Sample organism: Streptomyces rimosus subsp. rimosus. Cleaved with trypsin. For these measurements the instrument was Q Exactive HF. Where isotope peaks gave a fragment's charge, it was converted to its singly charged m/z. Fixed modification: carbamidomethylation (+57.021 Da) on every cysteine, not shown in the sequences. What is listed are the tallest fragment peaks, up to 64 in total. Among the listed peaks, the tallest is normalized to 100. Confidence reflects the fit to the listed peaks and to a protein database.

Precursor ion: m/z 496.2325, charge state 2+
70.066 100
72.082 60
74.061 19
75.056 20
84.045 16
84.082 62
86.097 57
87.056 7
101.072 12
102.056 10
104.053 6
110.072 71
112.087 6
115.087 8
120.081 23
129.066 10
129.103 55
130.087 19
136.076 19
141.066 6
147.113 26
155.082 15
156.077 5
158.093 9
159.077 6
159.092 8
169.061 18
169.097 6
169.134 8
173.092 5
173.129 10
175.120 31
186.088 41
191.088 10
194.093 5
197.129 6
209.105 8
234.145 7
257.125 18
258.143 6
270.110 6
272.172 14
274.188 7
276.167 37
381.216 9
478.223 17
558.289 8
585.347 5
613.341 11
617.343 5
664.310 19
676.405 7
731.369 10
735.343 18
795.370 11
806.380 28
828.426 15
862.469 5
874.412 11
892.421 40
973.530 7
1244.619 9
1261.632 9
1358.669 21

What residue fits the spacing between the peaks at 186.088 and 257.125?
The two peaks differ by 71.037; this matches alanine (A), residue mass 71.037.

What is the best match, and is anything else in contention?
#1 GQAAWSDTR (99%)

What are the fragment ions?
[(74.061, "immonium T"), (84.045, "immonium Q-17"), (101.072, "immonium Q"), (112.087, "immonium R-17"), (158.093, "a2"), (159.092, "immonium W"), (169.061, "b2-17"), (175.120, "y1"), (186.088, "b2"), (257.125, "b3"), (276.167, "y2"), (478.223, "y4"), (664.310, "y5"), (735.343, "y6"), (806.380, "y7")]

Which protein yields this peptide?
Acyl-[acyl-carrier-protein] desaturase desA1 (desA2, A0ABY3Z7P8), residues 13 to 21.

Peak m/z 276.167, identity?
The ion at m/z 276.167 is y2, corresponding to the last 2 residues (TR), charge 1+.

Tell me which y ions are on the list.
y1, y2, y4, y5, y6 and y7.

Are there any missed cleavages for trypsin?
No.